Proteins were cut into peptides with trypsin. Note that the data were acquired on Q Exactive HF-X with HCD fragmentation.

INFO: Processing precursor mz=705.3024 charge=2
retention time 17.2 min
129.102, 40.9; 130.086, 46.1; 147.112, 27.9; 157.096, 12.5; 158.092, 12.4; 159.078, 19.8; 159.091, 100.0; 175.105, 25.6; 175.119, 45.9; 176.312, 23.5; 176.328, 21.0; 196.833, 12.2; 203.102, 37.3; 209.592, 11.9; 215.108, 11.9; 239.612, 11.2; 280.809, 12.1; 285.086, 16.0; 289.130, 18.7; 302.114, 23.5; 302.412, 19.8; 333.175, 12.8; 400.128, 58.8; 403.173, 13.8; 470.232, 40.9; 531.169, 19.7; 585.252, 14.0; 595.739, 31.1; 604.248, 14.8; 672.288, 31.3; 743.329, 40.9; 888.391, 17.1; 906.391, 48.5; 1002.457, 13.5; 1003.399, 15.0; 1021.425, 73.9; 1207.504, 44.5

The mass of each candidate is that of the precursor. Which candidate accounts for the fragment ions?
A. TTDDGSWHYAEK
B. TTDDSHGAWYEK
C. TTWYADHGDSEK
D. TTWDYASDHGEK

D, that is, TTWDYASDHGEK. b and y ions with a match: 4 for A, 4 for B, 6 for C and 11 for D.

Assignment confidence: secure, 99%
Fragment ions: 147.112 [y1] | 333.175 [y3] | 470.232 [y4] | 585.252 [y5] | 672.288 [y6] | 743.329 [y7] | 906.391 [y8] | 1021.425 [y9] | 1207.504 [y10] | 604.248 [y10²⁺] | 203.102 [b2] | 129.102 [y1-H2O] | 130.086 [y1-NH3] | 888.391 [y8-H2O] | 1003.399 [y9-H2O] | 595.739 [y10-NH3²⁺] | 175.105 [a2] | 302.114 [int(WD)] | 159.091 [imm W]